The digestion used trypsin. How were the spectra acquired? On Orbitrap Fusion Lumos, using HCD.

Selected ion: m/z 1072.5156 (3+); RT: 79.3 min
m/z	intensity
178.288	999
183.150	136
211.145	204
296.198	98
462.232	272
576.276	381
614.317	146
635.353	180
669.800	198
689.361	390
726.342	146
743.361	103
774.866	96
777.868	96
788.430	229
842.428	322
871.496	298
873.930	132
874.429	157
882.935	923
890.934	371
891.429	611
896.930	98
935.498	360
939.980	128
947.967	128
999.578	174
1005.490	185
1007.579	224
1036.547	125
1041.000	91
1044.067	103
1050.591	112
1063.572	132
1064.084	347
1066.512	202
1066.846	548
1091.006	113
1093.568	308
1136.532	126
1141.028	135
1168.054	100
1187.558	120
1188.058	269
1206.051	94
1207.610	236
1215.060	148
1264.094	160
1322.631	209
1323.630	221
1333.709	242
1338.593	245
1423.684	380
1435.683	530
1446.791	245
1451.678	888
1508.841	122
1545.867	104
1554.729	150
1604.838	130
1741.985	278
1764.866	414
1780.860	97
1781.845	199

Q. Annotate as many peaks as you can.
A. 462.232 = y4+, 576.276 = y5+ +N, 689.361 = y6+ +I, 788.430 = y7+ +V, 935.498 = y8+ +F, 1036.547 = y9+ +T, 1093.568 = y10+ +G, 1207.610 = y11+ +N, 1322.631 = y12+ +D, 1423.684 = y13+ +T, 1554.729 = y14+ +M, 777.868 = y14++, 1764.866 = y16+ +PL, 882.935 = y16++, 1187.558 = y21++, 614.317 = b5+, 743.361 = b6+ +E, 842.428 = b7+ +V, 1005.490 = b8+ +Y, 1338.593 = b11+ +M(+15.99)GE, 669.800 = b11++, 1451.678 = b12+ +I, 726.342 = b12++, 774.866 = b13++ +P, 896.930 = b15++ +LM, 1141.028 = b20++, 1264.094 = b22++ +FV, 873.930 = y16-H2O++, 874.429 = y16-NH3++, 1206.051 = b21-NH3++, 1066.512 = parent-H2O+++, 1066.846 = parent-NH3+++, 183.150 = internal-IP-CO, 211.145 = internal-IP, 1188.058 = y21++ isotope, 1323.630 = y12+ isotope

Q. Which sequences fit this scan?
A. DIKEQEVYM(+15.99)GEIPLMTDNGTFVINGTER
Reliability: 99%
Also possible: none

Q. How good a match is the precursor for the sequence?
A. That is an error of +2.7 ppm, since the calculated m/z is 1072.5127.